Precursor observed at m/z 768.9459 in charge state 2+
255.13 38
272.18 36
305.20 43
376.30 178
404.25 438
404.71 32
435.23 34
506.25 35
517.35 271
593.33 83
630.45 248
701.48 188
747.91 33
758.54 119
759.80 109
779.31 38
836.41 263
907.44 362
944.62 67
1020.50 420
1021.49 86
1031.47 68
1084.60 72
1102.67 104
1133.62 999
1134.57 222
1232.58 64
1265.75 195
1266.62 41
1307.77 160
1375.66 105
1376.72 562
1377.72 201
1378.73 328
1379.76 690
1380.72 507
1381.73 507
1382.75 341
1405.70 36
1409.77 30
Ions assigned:
272.18,y2
435.23,y3
506.25,y4
593.33,y5
779.31,y6
836.41,y7
907.44,y8
1020.50,y9
1133.62,y10
404.25,b1
517.35,b2
630.45,b3
701.48,b4
758.54,b5
944.62,b6
1102.67,b8
1265.75,b9
255.13,y2-NH3
1084.60,b8-H2O
376.30,a1
759.80,precursor-H2O^2
1021.49,y9+i
1134.57,y10+i
1266.62,b9+i
Sequence: [TMTpro]-VIIAGWSAYPR (prob. 0.99)
Modified residues: a TMTpro tag on the N-terminus
Formula: C67[13C]7H114N16[15N]2O17
Explained intensity: 56%
Bonds covered: 9 of 10
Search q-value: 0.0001
Neutral mass: 1535.877 Da

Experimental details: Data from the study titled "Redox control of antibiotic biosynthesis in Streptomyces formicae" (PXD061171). The sample originates from Streptomyces formicae. Enzymatic digestion was performed using trypsin. Setup: Orbitrap Eclipse, CID. MS2 resolution: low (0.5 m/z tolerance).